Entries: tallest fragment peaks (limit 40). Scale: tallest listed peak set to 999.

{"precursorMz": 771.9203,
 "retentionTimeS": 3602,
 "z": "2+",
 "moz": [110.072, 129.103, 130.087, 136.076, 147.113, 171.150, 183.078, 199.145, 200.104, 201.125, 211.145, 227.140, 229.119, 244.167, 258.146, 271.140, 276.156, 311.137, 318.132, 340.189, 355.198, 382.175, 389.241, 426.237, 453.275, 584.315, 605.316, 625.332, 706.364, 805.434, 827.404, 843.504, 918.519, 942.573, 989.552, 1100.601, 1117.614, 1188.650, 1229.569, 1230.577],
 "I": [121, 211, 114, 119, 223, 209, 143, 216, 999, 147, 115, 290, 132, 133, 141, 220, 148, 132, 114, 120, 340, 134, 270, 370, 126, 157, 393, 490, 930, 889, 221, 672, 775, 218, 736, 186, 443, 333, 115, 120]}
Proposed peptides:
#1 (+42.01)-LAQAQALVTSELEK | 90%
Modified residues: acetylation on the N-terminus
Elemental formula: C67H115N17O24
Monoisotopic mass: 1541.8301 Da
Mass error: -2.6 ppm
Intensity explained: 73%
Precursor neutral mass: 1541.826 Da
Residues the ladder does not order: L1-A2, S10-E11
Interpreted peaks:
129.103,y1-H2O
130.087,y1-NH3
147.113,y1
199.145,a2
200.104,internal AQ
201.125,internal VT
227.140,b2
258.146,y2-H2O
271.140,internal AQA
276.156,y2
318.132,internal TSE
355.198,b3
389.241,y3
426.237,b4
605.316,y5
625.332,b6
706.364,y6
805.434,y7
918.519,y8
989.552,y9
1117.614,y10
1188.650,y11

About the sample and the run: The sample under study is from Homo sapiens. Fragmentation was done with HCD.